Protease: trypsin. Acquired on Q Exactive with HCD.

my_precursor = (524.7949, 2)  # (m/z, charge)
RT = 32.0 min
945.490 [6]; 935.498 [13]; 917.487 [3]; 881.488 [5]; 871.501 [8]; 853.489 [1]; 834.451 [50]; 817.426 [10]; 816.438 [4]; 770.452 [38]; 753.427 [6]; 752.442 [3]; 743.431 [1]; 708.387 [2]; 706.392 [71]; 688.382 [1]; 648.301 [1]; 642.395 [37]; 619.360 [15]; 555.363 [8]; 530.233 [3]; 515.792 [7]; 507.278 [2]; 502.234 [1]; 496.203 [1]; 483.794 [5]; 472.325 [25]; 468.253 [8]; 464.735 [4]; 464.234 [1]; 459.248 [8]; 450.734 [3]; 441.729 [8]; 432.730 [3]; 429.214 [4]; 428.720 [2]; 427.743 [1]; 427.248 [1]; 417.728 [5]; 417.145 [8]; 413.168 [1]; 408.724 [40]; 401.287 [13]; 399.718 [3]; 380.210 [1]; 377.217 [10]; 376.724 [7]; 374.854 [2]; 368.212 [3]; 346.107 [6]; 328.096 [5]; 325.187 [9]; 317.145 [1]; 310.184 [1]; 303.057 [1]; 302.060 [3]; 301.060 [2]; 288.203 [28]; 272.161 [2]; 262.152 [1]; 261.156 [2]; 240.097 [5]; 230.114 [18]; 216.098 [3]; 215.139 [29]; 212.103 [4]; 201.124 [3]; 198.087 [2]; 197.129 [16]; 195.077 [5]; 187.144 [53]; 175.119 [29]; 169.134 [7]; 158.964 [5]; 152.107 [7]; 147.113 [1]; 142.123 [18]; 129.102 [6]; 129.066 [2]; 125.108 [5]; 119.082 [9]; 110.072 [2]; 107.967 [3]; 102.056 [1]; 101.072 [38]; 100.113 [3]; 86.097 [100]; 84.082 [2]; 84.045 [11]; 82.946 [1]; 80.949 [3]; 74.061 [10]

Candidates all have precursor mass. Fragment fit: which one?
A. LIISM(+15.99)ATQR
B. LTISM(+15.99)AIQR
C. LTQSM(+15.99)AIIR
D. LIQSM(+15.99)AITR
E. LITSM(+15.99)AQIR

It's C: LTQSM(+15.99)AIIR.

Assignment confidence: 99%
Fragment matches:
- imm T, 74.061
- imm Q-NH3, 84.045
- imm L/I, 86.097
- imm Q, 101.072
- y1+, 175.119
- a2+, 187.144
- b2-H2O+, 197.129
- internal-QS-H2O, 198.087
- internal-TQ-H2O, 212.103
- b2+, 215.139
- internal-QS, 216.098
- internal-TQ, 230.114
- y2+, 288.203
- y5++, 310.184
- internal-TQS, 317.145
- b3-H2O+, 325.187
- y3+, 401.287
- y7-H2O++, 408.724
- y7++, 417.728
- y8-H2O++, 459.248
- y8++, 468.253
- y4+, 472.325
- precursor-H2O++, 515.792
- y5-CH4SO+, 555.363
- y5+, 619.360
- y6-CH4SO+, 642.395
- b6+, 648.301
- y6-H2O+, 688.382
- y6+, 706.392
- y7-CH4SO+, 770.452
- y7-H2O+, 816.438
- y7-NH3+, 817.426
- y7+, 834.451
- y8-CH4SO+, 871.501
- y8-H2O+, 917.487
- y8+, 935.498